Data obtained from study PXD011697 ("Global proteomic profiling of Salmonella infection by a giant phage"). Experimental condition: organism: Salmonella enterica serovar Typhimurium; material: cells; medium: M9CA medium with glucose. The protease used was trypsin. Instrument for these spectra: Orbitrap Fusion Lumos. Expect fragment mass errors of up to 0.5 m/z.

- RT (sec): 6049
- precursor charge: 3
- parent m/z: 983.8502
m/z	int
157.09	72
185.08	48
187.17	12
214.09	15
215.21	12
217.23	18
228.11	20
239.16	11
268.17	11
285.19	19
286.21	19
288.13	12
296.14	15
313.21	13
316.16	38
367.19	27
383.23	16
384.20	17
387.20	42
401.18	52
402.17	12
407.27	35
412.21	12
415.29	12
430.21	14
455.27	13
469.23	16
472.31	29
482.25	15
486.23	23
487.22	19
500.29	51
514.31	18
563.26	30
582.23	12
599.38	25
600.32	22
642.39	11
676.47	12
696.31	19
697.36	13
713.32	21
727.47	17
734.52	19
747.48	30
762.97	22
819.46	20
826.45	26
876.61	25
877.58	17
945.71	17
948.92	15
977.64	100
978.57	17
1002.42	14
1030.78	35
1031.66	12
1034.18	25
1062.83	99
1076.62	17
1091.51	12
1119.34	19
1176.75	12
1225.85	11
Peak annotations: y3 (407.27), y4 (563.26), y5 (676.47), y6 (747.48), y7 (876.61), y9 (1076.62), y12²⁺ (734.52), y13²⁺ (762.97), y14²⁺ (819.46), y17²⁺ (948.92), y19²⁺ (1034.18), y20²⁺ (1062.83), y21²⁺ (1119.34), y23²⁺ (1225.85), b2 (185.08), b4 (401.18), b5 (500.29), b6 (599.38), b8 (826.45), b3-H2O (268.17), b4-H2O (383.23), b5-H2O (482.25), a2 (157.09), a5 (472.31), b7 or b15²⁺ (713.32), y8 or y18²⁺ (977.64), b4+i (402.17), y7+i (877.58)
Shortlist:
* AITDVVNIGIGGSDLGPYMVTEALRPYK (0.65)
* AITDVVNIGIGGSDLGPFM[Oxidation]VTEALRPYK (0.25)
Neutral mass: 2948.529 Da